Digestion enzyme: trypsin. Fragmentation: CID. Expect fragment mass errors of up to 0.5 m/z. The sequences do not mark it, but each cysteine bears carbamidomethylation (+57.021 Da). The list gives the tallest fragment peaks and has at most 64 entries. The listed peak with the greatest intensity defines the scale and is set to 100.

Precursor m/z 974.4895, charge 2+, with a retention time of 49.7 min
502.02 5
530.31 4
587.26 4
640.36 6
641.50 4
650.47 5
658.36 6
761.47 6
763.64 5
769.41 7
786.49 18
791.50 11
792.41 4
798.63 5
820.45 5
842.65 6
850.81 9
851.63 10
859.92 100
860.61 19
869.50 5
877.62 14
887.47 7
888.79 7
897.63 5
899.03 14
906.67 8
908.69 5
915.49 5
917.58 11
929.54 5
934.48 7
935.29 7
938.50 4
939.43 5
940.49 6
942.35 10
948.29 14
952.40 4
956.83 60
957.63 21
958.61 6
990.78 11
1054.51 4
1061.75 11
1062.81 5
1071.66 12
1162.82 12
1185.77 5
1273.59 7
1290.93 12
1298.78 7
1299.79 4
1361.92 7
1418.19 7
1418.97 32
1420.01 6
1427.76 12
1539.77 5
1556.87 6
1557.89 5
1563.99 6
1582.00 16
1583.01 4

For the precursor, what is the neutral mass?
The calculation (m/z − 1.00728) × 2 returns 1946.964 Da.

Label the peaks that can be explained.
- 650.47: y5
- 763.64: y6
- 877.62: y7
- 990.78: y8
- 1061.75: y9
- 1162.82: y10
- 1290.93: y11
- 1361.92: y12
- 1418.97: y13
- 1582.00: y14
- 791.50: y14^2+
- 859.92: y15^2+
- 917.58: y16^2+
- 530.31: b4
- 587.26: b5
- 658.36: b6
- 786.49: b7
- 887.47: b8
- 1071.66: b10
- 1185.77: b11
- 1298.78: b12
- 1427.76: b13
- 1556.87: b14
- 1563.99: y14-H2O
- 640.36: b6-H2O
- 769.41: b7-NH3
- 869.50: b8-H2O
- 940.49: b9-H2O
- 1054.51: b10-NH3
- 1539.77: b14-NH3
- 1062.81: y9 iso1
- 1299.79: b12 iso1
- 1420.01: y13 iso1
- 1557.89: b14 iso1
- 1583.01: y14 iso1

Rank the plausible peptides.
NDHYGAQTALNLEETK[Label:13C(6)15N(2)]K[Label:13C(6)15N(2)] (confident, 99%)

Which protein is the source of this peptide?
2-isopropylmalate synthase (leuA, A6QIQ3), residues 252 to 268.

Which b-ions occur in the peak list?
b4, b5, b6, b7, b8, b10, b11, b12, b13 and b14.